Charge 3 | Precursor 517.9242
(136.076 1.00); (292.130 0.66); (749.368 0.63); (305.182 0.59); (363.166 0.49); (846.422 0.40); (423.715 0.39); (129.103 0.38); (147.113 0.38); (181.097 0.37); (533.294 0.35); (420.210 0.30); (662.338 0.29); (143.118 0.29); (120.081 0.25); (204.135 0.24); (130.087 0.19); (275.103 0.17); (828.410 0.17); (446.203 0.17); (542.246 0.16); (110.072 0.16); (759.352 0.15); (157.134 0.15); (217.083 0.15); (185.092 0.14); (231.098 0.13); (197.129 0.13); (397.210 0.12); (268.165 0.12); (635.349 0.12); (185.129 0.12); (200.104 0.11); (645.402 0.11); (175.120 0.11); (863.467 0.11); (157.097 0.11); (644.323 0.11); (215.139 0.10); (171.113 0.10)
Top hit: YQALTEPSELDTGK (prob. 99%)
Calculated monoisotopic mass: 1550.7464 Da; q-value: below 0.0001; Neutral mass: 1550.751 Da; Order not fixed by the main ion series: Y1-Q2, L4-E6
Fragment assignments:
147.113 y1
204.135 y2
305.182 y3
420.210 y4
533.294 y5
662.338 y6
749.368 y7
846.422 y8
423.715 y8^2+
292.130 b2
363.166 b3
129.103 y1-H2O
130.087 y1-NH3
644.323 y6-H2O
828.410 y8-H2O
275.103 b2-NH3
157.097 internal-PS-CO
157.134 internal-AL-CO
185.092 internal-PS
185.129 internal-AL
197.129 internal-LT-H2O
200.104 internal-QA
215.139 internal-LT
217.083 internal-SE
231.098 internal-TE
542.246 internal-PSELD
136.076 imm(Y)

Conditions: Digestion enzyme: trypsin. Fragmentation type: HCD.